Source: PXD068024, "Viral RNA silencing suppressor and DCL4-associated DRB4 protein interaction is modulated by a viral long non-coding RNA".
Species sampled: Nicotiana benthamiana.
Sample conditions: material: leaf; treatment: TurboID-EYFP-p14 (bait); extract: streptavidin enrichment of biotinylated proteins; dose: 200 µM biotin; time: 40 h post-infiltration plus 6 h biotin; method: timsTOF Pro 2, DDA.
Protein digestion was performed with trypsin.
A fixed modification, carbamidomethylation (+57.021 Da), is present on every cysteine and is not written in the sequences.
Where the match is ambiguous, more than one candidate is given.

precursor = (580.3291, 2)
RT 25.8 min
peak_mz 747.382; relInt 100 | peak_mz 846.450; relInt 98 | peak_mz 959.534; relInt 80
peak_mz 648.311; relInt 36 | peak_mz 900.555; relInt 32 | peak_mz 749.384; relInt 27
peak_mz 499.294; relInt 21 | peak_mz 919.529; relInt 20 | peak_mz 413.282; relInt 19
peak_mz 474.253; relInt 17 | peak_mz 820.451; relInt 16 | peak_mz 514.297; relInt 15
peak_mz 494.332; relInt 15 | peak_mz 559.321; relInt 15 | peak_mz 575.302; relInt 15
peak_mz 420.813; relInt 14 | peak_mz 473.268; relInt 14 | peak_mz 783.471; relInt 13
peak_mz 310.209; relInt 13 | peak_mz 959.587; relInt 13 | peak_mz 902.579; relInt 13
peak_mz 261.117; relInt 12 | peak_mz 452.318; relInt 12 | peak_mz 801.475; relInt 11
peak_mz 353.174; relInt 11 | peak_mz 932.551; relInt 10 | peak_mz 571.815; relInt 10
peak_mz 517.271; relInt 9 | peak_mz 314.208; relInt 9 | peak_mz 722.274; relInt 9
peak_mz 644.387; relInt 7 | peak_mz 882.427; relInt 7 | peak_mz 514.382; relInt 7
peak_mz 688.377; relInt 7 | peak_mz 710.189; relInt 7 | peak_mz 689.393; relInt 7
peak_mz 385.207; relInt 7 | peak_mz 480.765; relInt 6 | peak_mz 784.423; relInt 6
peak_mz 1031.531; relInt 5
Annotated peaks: 517.271 (y4+); 648.311 (y5+ +M); 747.382 (y6+ +V); 846.450 (y7+ +V); 959.534 (y8+ +I); 314.208 (b3+ +TVI); 413.282 (b4+ +V); 494.332 (b5-H2O+); 571.815 (p-NH3++)
Proposed peptides:
#1 TVIVVMNEVR (99%)
Molecular formula: C50H90N14O15S
Calculated mass: 1158.6431 Da
Precursor error: +0.5 ppm
Explained intensity: 49%
Measured neutral mass: 1158.644 Da
Order taken from the database: T1-V2, N7-R10